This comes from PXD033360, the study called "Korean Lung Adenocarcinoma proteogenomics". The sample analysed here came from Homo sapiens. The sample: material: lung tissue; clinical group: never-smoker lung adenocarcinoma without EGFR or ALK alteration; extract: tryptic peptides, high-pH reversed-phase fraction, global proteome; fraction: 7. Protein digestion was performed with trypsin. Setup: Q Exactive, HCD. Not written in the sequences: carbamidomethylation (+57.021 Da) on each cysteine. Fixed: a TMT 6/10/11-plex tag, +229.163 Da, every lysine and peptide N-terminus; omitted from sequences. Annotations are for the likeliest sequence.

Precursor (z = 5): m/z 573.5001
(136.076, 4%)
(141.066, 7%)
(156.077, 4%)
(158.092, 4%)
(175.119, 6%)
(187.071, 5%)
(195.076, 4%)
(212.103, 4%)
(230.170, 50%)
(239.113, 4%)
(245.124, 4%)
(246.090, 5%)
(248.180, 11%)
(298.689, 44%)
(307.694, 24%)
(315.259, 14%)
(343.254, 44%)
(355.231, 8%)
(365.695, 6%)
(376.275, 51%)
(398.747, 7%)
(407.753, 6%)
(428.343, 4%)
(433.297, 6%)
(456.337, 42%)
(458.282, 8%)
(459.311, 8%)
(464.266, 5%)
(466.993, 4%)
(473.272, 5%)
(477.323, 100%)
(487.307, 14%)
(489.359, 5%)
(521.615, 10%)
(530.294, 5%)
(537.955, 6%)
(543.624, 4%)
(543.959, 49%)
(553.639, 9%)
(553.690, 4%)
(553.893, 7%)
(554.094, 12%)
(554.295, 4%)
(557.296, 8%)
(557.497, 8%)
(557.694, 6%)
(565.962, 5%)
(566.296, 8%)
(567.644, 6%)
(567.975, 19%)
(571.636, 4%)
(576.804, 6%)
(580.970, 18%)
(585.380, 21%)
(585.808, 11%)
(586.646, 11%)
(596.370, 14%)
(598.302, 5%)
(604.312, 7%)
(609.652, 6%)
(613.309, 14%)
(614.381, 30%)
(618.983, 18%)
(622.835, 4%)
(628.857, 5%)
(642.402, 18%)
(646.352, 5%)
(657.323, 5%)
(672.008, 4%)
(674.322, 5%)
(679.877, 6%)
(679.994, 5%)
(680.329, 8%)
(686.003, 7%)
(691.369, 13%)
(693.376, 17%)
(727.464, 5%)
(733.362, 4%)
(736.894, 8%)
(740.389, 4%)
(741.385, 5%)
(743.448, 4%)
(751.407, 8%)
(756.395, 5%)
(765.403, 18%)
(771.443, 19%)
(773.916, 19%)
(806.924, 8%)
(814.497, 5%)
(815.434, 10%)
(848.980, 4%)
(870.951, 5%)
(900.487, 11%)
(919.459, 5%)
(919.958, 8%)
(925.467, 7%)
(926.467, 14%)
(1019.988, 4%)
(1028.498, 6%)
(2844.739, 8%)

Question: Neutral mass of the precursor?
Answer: Take the m/z, subtract 1.00728, multiply what remains by 5, and you get 2862.464 Da.

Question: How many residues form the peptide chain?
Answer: It has 21 residues.

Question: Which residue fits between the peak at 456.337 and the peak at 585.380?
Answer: The peaks are 129.043 apart, matching glutamate (E) with residue mass 129.043.

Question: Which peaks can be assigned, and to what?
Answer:
187.071	int. EG
230.170	tag ion
239.113	int. HT
246.090	int. NM
298.689	y3-H2O++
307.694	y3++
315.259	a1
343.254	b1
355.231	y4-H2O++
376.275	y1
398.747	y5-H2O++
407.753	y5++
428.343	a2
456.337	b2
459.311	y2-H2O
464.266	y6-H2O++
473.272	y6++
477.323	y2
530.294	y7++
585.380	b3
585.808	y8-NH3++
596.370	y3-H2O
614.381	y3
628.857	b9++
642.402	b4
693.376	b10++
727.464	y4
736.894	b11++
743.448	a5
756.395	b12-H2O++
765.403	b12++
771.443	b5
814.497	y5
900.487	b6

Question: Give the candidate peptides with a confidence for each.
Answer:
1. LLEGEESRLESGM[Oxidation]QNMSIHTK	high